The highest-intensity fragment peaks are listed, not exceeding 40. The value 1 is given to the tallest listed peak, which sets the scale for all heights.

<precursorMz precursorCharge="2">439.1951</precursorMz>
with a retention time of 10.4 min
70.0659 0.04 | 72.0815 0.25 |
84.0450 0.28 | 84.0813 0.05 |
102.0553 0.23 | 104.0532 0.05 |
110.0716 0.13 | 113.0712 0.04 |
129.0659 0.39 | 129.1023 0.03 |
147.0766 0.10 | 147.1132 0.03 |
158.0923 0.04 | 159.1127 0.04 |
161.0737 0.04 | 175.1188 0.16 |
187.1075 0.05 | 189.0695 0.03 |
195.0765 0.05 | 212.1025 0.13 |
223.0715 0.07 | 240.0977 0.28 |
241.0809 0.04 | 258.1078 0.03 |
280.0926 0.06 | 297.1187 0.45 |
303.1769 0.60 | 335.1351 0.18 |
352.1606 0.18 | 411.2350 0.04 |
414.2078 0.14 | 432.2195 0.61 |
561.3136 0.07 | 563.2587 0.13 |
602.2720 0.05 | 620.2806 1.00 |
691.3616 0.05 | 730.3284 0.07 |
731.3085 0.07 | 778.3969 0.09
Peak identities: y6+ at 620.28, y4+ at 432.22, y3+ at 303.18, b3-H2O+ at 297.12, internal GA at 129.07, b2-H2O+ at 240.10, imm E-H2O at 84.05, a1+ at 102.06, y1+ at 175.12, y4-H2O+ at 414.21, y5+ at 563.26, y7-NH3+ at 731.31, y7-H2O+ at 730.33, imm M at 104.05, y6-H2O+ at 602.27, internal GM-CO at 161.07, y1-NH3+ at 158.09, b2-NH3+ at 241.08, internal GM at 189.07, b2+ at 258.11
Best candidate: EQGMEGAR (firm, 99%)
Elemental formula: C33H56N12O14S; Theoretical neutral mass: 876.3760 Da; Error: -0.4 ppm; Backbone bonds with an ion: 5 of 7; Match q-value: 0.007; Precursor neutral mass: 876.376 Da

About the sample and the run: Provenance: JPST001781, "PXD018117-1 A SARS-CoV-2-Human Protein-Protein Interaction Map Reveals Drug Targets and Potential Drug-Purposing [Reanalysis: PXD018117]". Peptides were produced with trypsin as the protease. The mass spectrometer used for acquisition was Q Exactive Plus.